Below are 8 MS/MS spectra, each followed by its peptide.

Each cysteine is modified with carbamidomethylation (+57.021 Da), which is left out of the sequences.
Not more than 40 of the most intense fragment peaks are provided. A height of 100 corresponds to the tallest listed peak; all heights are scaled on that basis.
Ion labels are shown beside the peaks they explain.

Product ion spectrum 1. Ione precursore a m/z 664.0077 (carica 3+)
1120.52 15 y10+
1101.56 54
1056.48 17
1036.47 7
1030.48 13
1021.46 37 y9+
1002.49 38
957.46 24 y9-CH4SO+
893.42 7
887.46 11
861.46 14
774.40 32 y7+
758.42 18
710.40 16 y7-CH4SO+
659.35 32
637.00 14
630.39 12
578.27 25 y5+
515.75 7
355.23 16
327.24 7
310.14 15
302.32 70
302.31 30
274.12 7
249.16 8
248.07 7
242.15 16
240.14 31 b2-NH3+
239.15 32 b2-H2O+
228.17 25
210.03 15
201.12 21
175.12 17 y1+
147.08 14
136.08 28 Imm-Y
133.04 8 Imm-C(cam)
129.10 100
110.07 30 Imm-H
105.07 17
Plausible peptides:
  QKTVLYHVSCPVM[Oxidation]QAGR [90%]
Monoisotopic mass: 1988.9924 Da | Error: +4.4 ppm | Intensity explained: 33%

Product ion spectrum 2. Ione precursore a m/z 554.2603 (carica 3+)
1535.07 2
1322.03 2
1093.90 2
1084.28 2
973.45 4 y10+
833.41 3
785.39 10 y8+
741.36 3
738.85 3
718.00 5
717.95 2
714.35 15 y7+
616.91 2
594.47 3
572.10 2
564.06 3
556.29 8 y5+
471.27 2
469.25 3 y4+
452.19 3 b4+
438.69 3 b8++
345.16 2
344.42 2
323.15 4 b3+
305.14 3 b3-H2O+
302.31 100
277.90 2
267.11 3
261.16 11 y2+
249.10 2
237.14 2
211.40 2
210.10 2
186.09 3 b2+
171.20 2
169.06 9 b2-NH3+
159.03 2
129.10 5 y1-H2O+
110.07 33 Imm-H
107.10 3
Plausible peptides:
  GQHEVHGMASASAHNK [99%]
Monoisotopic mass: 1659.7536 Da | Error: +3.3 ppm | Intensity explained: 41%

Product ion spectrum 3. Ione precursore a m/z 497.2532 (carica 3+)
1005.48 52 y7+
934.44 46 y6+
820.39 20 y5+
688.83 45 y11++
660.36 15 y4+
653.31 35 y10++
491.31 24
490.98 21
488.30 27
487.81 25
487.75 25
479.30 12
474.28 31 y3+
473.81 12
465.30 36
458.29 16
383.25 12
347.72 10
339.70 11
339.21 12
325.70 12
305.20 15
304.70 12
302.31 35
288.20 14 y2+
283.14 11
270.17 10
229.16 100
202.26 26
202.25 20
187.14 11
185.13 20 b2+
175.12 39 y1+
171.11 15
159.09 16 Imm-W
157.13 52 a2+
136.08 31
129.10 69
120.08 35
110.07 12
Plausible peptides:
  LAGDKANCWWLR [99%]
Monoisotopic mass: 1488.7296 Da | Error: +5.5 ppm | Intensity explained: 37%

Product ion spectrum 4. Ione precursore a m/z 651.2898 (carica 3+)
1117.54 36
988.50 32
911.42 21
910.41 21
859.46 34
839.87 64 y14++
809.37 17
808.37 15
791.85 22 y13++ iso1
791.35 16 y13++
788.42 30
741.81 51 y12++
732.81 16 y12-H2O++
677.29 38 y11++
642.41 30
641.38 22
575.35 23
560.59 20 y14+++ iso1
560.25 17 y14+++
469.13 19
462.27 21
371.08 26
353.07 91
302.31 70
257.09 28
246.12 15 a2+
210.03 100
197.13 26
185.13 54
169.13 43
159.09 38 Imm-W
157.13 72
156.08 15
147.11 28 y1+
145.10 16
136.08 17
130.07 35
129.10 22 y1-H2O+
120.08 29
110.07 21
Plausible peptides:
  WSPVEGPTDICRCCSK [90%]
Monoisotopic mass: 1950.8386 Da | Error: +4.6 ppm | Intensity explained: 26%

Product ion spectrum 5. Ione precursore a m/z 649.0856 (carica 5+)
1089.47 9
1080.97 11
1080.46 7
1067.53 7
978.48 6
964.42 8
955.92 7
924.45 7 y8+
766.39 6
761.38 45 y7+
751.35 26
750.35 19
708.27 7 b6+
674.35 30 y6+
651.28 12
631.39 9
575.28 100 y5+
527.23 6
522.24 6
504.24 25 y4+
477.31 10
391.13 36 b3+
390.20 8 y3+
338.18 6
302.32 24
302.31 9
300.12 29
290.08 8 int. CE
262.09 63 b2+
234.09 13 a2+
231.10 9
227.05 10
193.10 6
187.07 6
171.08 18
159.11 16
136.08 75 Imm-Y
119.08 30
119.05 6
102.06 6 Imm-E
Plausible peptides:
  TCEPGYSPSYKEDKHFGCSSYSVANNEK [90%]
Monoisotopic mass: 3240.3764 Da | Error: +4.7 ppm | Intensity explained: 57%

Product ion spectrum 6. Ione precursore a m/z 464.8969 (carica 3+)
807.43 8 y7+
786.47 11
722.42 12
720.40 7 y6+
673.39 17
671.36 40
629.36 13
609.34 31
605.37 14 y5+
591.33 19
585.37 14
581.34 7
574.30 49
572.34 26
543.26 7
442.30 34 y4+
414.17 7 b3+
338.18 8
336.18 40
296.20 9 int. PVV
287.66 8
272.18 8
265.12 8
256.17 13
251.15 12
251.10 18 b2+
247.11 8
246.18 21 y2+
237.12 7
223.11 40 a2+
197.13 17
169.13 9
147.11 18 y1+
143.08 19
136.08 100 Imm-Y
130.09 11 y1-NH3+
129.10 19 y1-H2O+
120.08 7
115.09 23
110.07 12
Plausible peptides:
  SYYTASDYPVVK [99%]
Monoisotopic mass: 1391.6609 Da | Error: +5.7 ppm | Intensity explained: 41%

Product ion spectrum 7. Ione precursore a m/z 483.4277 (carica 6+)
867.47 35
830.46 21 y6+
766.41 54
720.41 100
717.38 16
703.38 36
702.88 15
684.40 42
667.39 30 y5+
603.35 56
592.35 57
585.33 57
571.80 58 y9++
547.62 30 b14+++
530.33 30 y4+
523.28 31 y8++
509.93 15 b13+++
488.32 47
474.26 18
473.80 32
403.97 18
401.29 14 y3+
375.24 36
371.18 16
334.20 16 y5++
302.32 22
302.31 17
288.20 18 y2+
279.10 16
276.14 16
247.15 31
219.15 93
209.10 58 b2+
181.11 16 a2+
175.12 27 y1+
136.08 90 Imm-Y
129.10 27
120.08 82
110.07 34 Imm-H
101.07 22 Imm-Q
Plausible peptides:
  AHAHLDTGRREPWLLPSQYHEIIR [99%]
Monoisotopic mass: 2894.5052 Da | Error: +6.0 ppm | Intensity explained: 35%

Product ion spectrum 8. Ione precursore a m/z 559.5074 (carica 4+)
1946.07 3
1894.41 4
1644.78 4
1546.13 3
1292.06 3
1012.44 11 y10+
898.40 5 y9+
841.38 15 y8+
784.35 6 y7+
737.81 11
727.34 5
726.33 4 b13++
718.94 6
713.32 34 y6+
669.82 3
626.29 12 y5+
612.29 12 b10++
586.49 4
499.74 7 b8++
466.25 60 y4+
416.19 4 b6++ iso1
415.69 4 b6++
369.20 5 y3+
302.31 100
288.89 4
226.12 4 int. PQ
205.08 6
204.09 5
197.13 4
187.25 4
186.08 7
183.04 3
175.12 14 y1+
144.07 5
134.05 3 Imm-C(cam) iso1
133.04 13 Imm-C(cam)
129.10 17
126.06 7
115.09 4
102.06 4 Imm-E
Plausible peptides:
  RRECNNPAPQNGGASCPGHR [99%]
Monoisotopic mass: 2233.9930 Da | Error: +3.3 ppm | Intensity explained: 51%

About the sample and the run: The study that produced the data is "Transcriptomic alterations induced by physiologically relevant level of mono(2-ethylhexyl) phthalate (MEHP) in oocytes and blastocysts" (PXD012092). The sample originates from Bos taurus. Recorded for this sample: material: in vitro matured oocytes (pool of 200). Proteins were proteolysed with trypsin. Data were collected on Q Exactive.